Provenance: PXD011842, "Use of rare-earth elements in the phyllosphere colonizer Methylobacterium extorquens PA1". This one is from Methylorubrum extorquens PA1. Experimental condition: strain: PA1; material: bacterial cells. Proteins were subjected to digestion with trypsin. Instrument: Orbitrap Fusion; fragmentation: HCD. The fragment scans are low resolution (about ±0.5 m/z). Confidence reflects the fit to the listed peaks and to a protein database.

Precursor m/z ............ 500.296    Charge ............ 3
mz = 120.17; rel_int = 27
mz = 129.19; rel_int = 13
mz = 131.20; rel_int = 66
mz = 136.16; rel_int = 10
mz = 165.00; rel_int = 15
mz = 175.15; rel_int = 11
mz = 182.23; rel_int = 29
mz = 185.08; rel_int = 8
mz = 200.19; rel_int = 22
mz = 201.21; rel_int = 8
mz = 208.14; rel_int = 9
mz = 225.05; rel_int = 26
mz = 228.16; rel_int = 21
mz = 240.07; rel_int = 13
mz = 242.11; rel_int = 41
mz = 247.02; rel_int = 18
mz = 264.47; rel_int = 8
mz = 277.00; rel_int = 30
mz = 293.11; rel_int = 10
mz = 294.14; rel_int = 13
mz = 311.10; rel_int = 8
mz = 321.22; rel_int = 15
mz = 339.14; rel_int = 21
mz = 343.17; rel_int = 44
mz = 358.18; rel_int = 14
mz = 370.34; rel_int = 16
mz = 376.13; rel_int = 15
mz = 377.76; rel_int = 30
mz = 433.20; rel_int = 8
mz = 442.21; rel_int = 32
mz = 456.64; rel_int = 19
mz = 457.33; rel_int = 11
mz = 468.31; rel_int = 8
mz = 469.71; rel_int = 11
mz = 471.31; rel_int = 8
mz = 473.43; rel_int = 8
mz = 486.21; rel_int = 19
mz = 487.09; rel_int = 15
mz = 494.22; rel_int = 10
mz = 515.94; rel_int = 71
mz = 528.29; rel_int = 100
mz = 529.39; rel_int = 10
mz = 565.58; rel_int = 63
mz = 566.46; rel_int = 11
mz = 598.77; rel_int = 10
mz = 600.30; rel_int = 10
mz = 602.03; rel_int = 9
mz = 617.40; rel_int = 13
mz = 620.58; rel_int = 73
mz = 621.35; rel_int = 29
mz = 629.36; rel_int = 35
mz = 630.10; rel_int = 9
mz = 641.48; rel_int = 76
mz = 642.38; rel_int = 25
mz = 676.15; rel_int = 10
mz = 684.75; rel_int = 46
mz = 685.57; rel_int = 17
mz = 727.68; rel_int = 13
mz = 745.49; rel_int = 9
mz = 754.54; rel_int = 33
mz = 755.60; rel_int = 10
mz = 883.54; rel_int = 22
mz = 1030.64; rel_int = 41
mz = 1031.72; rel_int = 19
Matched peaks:
  120.17 imm F
  175.15 y1
  228.16 y2-H2O
  242.11 b2
  321.22 y6²⁺
  343.17 y3
  370.34 b3
  377.76 y7²⁺
  442.21 y8²⁺
  471.31 y4
  486.21 b8²⁺
  515.94 y9²⁺
  528.29 y5
  529.39 y5+i
  565.58 y10²⁺
  629.36 y11²⁺
  641.48 y6
  642.38 y6+i
  745.49 b6
  754.54 y7
  755.60 y7+i
  883.54 y8
  1030.64 y9
  1031.72 y9+i
Best candidate: LQQVFEIIGKPAR
How sure: 50%
Close rivals: LQQVFELIGKPAR - 50%
Precursor neutral mass: 1497.866 Da